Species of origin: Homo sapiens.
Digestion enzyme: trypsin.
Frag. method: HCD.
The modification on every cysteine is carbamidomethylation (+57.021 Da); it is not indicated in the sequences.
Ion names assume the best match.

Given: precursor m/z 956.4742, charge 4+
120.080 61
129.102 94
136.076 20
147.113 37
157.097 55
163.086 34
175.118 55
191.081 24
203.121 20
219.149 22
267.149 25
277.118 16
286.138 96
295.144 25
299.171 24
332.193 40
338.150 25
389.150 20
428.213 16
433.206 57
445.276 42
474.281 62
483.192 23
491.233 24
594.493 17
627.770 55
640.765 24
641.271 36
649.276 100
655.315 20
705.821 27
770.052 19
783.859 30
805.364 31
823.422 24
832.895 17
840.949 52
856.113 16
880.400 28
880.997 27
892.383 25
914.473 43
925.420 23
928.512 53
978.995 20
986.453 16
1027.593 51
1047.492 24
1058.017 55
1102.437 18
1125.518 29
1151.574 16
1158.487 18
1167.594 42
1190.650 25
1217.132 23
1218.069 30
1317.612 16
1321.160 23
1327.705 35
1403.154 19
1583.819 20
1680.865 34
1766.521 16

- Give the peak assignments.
  649.276 is b10^2; 129.102 is y1-18; 120.080 is imm F; 1058.017 is y21^2; 157.097 is VG internal; 928.512 is y10; 840.949 is y17^2; 1027.593 is y11; 914.473 is y18^2; 445.276 is y4; 332.193 is y3; 147.113 is y1; 641.271 is b10-17^2+i; 1327.705 is y13; 1680.865 is y17; 163.086 is a1; 805.364 is b13^2; 705.821 is b11^2; 338.150 is b2; 1190.650 is y12; 299.171 is AQV internal; 640.765 is b10-17^2; 491.233 is PGAQH internal; 191.081 is b1; 925.420 is b16-17^2; 1321.160 is y26^2; 978.995 is y19^2; 1583.819 is y16; 136.076 is imm Y; 428.213 is DIAQ internal; 277.118 is EF internal

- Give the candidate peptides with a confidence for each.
  [Carbamyl]-FFSDKETFHDIAQVASEFPGAQHYVGGNAALIGQK (99%)